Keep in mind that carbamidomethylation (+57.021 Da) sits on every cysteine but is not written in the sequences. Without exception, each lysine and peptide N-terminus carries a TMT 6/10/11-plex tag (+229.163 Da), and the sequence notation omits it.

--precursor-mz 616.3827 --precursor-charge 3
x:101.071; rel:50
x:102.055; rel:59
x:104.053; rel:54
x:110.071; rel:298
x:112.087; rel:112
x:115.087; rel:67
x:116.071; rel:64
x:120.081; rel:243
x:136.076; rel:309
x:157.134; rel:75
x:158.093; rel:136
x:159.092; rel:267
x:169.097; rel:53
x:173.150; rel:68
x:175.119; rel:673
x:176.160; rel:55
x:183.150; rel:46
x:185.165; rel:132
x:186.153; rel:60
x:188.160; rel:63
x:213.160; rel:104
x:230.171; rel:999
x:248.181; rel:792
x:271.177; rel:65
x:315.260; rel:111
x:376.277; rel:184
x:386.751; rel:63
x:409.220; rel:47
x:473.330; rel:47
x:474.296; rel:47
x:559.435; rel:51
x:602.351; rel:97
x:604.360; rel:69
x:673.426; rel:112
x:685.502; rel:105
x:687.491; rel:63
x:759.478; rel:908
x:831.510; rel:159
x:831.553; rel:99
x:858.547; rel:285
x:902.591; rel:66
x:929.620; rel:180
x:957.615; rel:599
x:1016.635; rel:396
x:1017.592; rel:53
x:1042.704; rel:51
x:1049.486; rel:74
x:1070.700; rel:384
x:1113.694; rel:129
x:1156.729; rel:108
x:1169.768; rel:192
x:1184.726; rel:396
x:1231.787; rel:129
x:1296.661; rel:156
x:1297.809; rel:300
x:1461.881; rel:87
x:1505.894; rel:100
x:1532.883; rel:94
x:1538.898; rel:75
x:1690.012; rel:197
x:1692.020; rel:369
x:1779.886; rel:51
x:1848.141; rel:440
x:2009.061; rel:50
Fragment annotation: 175.119 y1 +R; 831.510 y7; 474.296 b2 +IM; 831.553 b3 +K; 902.591 b4 +A; 1016.635 b5 +N; 1113.694 b6 +P; 1184.726 b7 +A; 1297.809 b8 +L; 158.093 y1-NH3; 271.177 y2-NH3; 315.260 a1; 1156.729 a7; 104.053 immonium M; 112.087 immonium R-NH3; 136.076 immonium Y; 230.171 cleaved tag
Peptide call: IMKANPALYVLR (0.99)
PTMs: only the fixed ones | Molecular formula: C80[13C]8H149N19[15N]2O19S | Calculated monoisotopic mass: 1846.1268 Da | Matched intensity: 35% | Backbone bonds with an ion: 8 of 11 | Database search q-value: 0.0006 | Species: Homo sapiens | Precursor neutral mass: 1846.126 Da | Stretches of unproven order: I1-M2, Y9-L11

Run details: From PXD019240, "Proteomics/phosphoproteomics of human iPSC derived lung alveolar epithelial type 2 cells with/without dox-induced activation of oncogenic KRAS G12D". In terms of species, the sample is from Homo sapiens. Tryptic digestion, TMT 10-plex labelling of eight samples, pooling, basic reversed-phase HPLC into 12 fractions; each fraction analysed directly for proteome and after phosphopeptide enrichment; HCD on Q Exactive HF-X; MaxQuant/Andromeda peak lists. Recorded for this sample: strain: iPSC line with NKX2-1 GFP and SFTPC tdTomato reporters; material: iPSC-derived alveolar epithelial type 2 cells; genotype: doxycycline-inducible KRAS G12D in AAVS1; extract: whole proteome; tmt mix: doxycycline vs vehicle. enzyme=trypsin. MS instrument: Q Exactive HF-X. These are deconvoluted peaks, so an ion of higher charge, the precursor included, can appear at its 1+ m/z.